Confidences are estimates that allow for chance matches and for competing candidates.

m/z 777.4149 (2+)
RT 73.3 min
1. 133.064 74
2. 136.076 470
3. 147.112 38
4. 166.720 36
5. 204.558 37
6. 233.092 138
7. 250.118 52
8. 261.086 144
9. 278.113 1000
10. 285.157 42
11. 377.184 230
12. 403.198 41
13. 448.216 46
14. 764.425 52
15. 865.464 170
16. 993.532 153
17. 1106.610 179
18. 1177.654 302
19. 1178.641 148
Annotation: 147.112 (y(1)+ +K), 764.425 (y(6)+), 865.464 (y(7)+ +T), 993.532 (y(8)+ +Q), 1106.610 (y(9)+ +L), 1177.654 (y(10)+ +A), 278.113 (b(2)+ +YN), 377.184 (b(3)+ +V), 448.216 (b(4)+ +A), 261.086 (b(2)-NH3+), 250.118 (a(2)+), 285.157 (NVA internal), 136.076 (imm(Y))
Best match: YNVALQTFEELVK - very high, 99%
PTMs: none
Formula: C72H112N16O22
Calculated monoisotopic mass: 1552.8137 Da
Error: +1.0 ppm
Share of listed intensity explained: 86%
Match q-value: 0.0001
Protein match: Anaphase-promoting complex subunit CDC27 (CDC27, P38042)
Protein positions: 692-704
Species: Saccharomyces cerevisiae
Measured neutral mass: 1552.815 Da
Residues the ladder does not order: Y1-N2, F8-V12

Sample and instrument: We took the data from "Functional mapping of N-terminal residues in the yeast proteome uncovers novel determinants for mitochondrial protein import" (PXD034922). Species of origin: Saccharomyces cerevisiae. Sample details: strain: BY4741; material: cells; genotype: NAT3-protein A tagged; treatment: bait Nat3p (NatB); extract: IgG affinity purification of translating ribosomes (sel-TRAP). Enzyme used for proteolysis: trypsin. Recorded with HCD fragmentation (instrument: Q Exactive).